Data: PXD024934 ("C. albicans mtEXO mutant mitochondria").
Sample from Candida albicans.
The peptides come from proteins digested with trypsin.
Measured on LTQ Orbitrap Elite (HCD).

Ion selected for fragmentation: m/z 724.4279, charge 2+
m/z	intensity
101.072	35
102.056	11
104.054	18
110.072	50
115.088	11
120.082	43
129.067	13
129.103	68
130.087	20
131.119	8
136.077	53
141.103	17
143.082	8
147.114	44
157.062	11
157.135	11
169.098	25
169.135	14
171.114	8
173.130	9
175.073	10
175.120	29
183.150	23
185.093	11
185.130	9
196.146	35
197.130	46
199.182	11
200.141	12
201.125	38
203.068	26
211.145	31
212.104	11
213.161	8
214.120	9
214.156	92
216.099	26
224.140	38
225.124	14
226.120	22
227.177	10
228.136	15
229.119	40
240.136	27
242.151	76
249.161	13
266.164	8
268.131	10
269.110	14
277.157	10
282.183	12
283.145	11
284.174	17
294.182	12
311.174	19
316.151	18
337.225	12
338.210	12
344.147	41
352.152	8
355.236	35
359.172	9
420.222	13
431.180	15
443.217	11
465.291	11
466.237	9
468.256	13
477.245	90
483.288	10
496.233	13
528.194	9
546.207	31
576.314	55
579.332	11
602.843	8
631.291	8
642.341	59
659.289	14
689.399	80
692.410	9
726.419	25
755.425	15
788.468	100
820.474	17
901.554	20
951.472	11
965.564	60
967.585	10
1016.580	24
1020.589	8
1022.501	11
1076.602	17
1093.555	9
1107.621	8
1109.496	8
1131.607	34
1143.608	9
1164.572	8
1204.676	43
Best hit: QLIQPLLPNFHK 99%
Chemical formula: C69H110N18O16
Calculated monoisotopic mass: 1446.8347 Da
Precursor error: +4.5 ppm
Bond coverage: 7 of 11
Taxon: Candida albicans
Measured neutral mass: 1446.841 Da
Peaks accounted for: a1 at 101.072, imm H at 110.072, imm F at 120.082, y1-H2O at 129.103, y1-NH3 at 130.087, y1 at 147.114, a2 at 214.156, b2-H2O at 224.140, b2-NH3 at 225.124, b2 at 242.151, y2-H2O at 266.164, y2 at 284.174, b3-H2O at 337.225, b3-NH3 at 338.210, b3 at 355.236, int PNF at 359.172, int PNFH at 496.233, y5 at 642.341, y6 at 755.425, y8 at 965.564, y9-NH3 at 1076.602
Apparently also in the isolation window: SDIDDIVLVGGSTR, charge 2, m/z 723.88; its peaks: y1 at 175.120, b2 at 203.068, b3 at 316.151, y4 at 420.222, b4 at 431.180, y5 at 477.245, b5 at 546.207, y6 at 576.314, b6 at 659.289, y7 at 689.399, y8 at 788.468, y9 at 901.554, y10 at 1016.580, y11 at 1131.607